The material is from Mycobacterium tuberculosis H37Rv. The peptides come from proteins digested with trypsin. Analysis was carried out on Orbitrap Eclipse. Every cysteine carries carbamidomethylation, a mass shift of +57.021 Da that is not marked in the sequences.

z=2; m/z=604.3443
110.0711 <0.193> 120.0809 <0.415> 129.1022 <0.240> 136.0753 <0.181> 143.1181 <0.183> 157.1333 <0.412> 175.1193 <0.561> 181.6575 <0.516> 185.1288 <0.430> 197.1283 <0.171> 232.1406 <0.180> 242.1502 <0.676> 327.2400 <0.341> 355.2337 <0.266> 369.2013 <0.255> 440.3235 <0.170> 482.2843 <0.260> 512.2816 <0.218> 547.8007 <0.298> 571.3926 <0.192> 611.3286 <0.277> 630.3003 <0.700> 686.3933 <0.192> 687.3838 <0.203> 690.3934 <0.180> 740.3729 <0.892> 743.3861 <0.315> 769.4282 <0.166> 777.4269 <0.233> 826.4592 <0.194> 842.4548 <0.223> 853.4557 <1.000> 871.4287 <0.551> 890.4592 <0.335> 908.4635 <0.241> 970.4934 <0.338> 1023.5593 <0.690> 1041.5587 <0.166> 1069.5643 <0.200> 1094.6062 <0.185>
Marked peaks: 110.0711 imm H; 157.1333 a2; 175.1193 y1; 185.1288 b2; 242.1502 b3; 327.2400 a4; 355.2337 b4; 369.2013 y3; 482.2843 y4; 512.2816 y9++; 547.8007 y10++; 611.3286 y5; 740.3729 y6; 853.4557 y7; 1023.5593 y9; 1094.6062 y10
Matches: {"LAGLLEELGHR": "99%"}
Monoisotopic mass: 1206.6721 Da | Mass error: +1.6 ppm | Bond coverage: 9 of 10 | Protein's organism: Mycobacterium tuberculosis | Neutral mass: 1206.674 Da | Order taken from the database: G9-H10
Apparently also in the isolation window: RAVQTDAEVVLPWDGR [z=3] - 232.1406 y2; 630.3003 y5; 743.3861 y6; 842.4548 y7; 871.4287 b8; 970.4934 b9; 1069.5643 b10